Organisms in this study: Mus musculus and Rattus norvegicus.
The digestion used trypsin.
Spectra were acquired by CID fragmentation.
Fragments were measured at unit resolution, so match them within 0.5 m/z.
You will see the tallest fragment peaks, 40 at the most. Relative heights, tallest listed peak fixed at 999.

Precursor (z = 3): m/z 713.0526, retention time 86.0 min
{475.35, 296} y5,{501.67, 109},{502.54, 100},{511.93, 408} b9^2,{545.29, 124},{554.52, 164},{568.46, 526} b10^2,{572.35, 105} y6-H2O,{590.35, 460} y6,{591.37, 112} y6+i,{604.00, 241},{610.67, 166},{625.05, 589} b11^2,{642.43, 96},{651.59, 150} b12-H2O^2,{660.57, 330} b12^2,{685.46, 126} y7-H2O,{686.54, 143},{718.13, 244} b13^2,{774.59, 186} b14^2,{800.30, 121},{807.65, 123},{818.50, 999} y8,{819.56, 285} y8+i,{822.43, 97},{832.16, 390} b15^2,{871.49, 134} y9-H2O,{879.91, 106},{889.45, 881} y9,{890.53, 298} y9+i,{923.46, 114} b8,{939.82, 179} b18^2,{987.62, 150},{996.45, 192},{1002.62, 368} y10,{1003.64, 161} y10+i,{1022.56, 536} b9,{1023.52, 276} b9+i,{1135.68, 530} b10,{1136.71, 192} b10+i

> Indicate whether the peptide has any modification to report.
No, nothing to report.

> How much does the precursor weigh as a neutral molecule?
The m/z less the proton mass (1.00728), all multiplied by 3, is 2136.136 Da.

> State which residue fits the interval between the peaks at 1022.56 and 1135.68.
The peaks are 113.12 apart, matching leucine or isoleucine (L/I) with residue mass 113.08.

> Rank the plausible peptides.
TDVHELLDVIIADLDGGTIK (99%)

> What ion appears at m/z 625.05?
m/z: 625.05 | Ion: b11^2 | Description: the first 11 residues (TDVHELLDVII), charge 2+

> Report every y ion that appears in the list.
y5, y6, y8, y9 and y10.

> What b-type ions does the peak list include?
b8, b9, b10, b11, b12, b13, b14, b15 and b18.

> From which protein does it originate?
Myotubularin-related protein 13 (Sbf2, E9PXF8, Mus musculus), residues 282 to 301; the same sequence is also encoded elsewhere (other genes: 2).